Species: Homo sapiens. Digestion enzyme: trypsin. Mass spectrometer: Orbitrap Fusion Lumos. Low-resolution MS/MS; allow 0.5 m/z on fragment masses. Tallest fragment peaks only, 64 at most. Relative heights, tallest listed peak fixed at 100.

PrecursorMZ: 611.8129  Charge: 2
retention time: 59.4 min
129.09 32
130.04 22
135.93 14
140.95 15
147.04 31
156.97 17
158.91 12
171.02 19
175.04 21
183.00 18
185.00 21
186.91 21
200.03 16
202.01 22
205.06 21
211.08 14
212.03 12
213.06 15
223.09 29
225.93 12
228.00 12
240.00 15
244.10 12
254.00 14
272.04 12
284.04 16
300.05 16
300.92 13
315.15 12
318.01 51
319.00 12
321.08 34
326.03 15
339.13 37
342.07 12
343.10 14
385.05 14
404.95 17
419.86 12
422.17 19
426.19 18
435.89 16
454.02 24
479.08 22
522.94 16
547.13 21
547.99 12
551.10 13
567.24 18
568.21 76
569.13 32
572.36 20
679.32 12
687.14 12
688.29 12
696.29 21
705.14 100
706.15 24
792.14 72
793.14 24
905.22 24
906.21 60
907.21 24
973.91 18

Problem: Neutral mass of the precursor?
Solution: The m/z less the proton mass (1.00728), all multiplied by 2, is 1221.611 Da.

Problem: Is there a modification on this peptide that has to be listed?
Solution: The answer is no.

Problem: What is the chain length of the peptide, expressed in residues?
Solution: A total of 11 residues.

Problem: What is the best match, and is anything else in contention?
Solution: NSDPLQPQAPR
Estimated confidence: 99%

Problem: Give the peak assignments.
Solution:
ion	m/z
y1	175.04
b2-NH3	185.00
b2	202.01
y2	272.04
b3-NH3	300.05
y3	343.10
y5	568.21
y5 isotope	569.13
y6-NH3	679.32
y6	696.29

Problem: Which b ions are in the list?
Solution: b2.